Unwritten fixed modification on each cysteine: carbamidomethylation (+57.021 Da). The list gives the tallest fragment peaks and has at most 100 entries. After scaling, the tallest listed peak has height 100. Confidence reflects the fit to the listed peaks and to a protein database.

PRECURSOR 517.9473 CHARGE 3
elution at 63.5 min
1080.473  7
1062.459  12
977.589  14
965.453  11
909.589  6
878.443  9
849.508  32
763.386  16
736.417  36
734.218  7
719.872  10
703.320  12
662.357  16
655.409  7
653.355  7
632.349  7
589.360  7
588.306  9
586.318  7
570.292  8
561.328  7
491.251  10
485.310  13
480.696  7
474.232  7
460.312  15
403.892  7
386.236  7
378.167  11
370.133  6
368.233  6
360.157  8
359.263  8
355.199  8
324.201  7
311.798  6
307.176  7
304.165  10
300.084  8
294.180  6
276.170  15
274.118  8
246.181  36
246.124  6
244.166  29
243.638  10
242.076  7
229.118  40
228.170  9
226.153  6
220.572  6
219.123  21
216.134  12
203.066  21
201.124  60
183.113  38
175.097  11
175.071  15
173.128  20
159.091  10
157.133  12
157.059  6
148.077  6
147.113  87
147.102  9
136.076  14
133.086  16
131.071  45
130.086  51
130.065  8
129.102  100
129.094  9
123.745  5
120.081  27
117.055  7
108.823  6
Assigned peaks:
m/z 120.081: immonium F
m/z 129.102: y1-H2O
m/z 130.086: y1-NH3
m/z 147.113: y1
m/z 201.124: a2
m/z 228.170: y2-H2O
m/z 229.118: b2
m/z 246.181: y2
m/z 359.263: y3
m/z 360.157: int(FET-H2O)
m/z 378.167: int(FET)
m/z 386.236: int(GSKL)
m/z 460.312: y4
m/z 491.251: int(LFET)
m/z 561.328: y10++
m/z 589.360: y5
m/z 653.355: y12-H2O++
m/z 662.357: y12++
m/z 703.320: b7
m/z 719.872: y13++
m/z 736.417: y6
m/z 849.508: y7
m/z 977.589: y8
Leading candidate: IDSDGSKLFETLVK [confident, 99%]
Formula: C69H114N16O24; Calculated mass: 1550.8192 Da; Precursor error: +0.6 ppm; Share of listed intensity explained: 51%; Bonds covered: 11 of 13; Precursor neutral mass: 1550.820 Da; Residues the ladder does not order: S3-D4, G5-S6

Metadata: The protein sample was treated with trypsin for digestion. Mass spectrometer Q Exactive, fragmentation HCD.